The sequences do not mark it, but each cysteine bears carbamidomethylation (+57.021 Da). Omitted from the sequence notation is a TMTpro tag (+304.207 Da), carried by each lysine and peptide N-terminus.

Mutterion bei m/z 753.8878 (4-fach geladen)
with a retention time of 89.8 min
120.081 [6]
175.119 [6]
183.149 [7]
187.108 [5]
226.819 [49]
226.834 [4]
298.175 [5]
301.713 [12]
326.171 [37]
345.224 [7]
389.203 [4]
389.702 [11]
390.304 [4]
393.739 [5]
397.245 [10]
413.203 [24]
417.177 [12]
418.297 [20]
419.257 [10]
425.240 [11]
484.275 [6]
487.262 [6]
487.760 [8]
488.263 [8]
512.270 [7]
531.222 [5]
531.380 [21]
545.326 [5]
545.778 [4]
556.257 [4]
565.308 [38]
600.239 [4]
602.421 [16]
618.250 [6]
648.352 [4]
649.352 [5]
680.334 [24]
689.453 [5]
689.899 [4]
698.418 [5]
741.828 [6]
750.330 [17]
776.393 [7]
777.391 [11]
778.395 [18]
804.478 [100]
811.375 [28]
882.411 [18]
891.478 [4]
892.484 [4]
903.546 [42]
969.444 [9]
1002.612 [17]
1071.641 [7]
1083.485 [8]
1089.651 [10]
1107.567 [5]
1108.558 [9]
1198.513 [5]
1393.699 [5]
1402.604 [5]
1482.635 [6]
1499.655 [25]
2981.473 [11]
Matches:
  ILASDVVSPLDVPGFDNSAMDGYAVR: firm, 99%
Elemental formula: C127[13C]7H211N31[15N]2O43S; Calculated monoisotopic mass: 3011.5235 Da; Share of listed intensity explained: 69%; Backbone bonds with an ion: 19 of 25; Order taken from the database: P9-V12, G14-F15, G22-Y23, A24-V25
Interpreted peaks: 120.081 immonium F; 175.119 y1; 187.108 internal VS; 298.175 internal SPL; 326.171 internal PLD; 345.224 y3; 390.304 a1; 397.245 internal VSPL; 413.203 internal SPLD; 417.177 internal PGFD; 418.297 b1; 425.240 internal PLDV; 531.222 internal PGFDN; 531.380 b2; 565.308 y5; 602.421 b3; 618.250 internal PGFDNS; 680.334 y6; 689.453 b4; 750.330 y14++; 804.478 b5; 811.375 y7; 882.411 y8; 903.546 b6; 969.444 y9; 1002.612 b7; 1071.641 b8-H2O; 1083.485 y10; 1089.651 b8; 1198.513 y11; 1402.604 y13; 1482.635 y14-NH3; 1499.655 y14

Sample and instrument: Digested with trypsin. For these measurements the instrument was Orbitrap Fusion Lumos.